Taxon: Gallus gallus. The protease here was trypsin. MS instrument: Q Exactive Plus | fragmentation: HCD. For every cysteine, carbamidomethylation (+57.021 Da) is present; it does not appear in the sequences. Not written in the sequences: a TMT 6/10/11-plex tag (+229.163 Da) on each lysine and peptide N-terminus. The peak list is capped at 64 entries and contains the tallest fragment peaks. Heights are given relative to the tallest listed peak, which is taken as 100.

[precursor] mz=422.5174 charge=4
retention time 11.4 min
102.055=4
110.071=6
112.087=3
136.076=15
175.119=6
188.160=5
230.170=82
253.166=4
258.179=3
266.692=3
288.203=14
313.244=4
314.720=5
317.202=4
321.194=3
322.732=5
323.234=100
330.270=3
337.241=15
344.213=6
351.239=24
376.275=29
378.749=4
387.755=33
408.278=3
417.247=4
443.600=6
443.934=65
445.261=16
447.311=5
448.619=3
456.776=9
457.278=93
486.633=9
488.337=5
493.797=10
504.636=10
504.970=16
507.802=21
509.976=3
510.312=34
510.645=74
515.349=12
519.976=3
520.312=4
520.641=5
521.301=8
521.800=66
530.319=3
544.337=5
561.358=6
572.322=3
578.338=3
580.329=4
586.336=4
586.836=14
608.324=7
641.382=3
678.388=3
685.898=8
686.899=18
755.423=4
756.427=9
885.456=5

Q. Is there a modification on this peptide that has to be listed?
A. None.

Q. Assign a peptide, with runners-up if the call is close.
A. NKPDEIRK
Posterior probability: 99%
Runners-up: none

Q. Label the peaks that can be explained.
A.
- 102.06: Imm-E
- 112.09: Imm-R-NH3
- 230.17: tag ion
- 258.18: y2-NH3++
- 266.69: y2++
- 314.72: y3-NH3++
- 323.23: y3++
- 344.21: b1
- 351.24: b2++
- 376.28: y1
- 378.75: y4-H2O++
- 387.76: y4++
- 448.62: y7+++
- 457.28: b4++
- 493.80: y6++
- 515.35: y2-NH3
- 521.80: b5++
- 578.34: b6++

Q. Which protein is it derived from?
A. Serine/threonine-protein kinase VRK1 (VRK1, A0A8V0YTL9), residues 331 to 338 (not unique: other genes encoding it, 1).

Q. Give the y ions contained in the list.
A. y1, y2, y3, y4, y6 and y7.

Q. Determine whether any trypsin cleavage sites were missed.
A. Yes, 1; the enzyme did not cut after R7.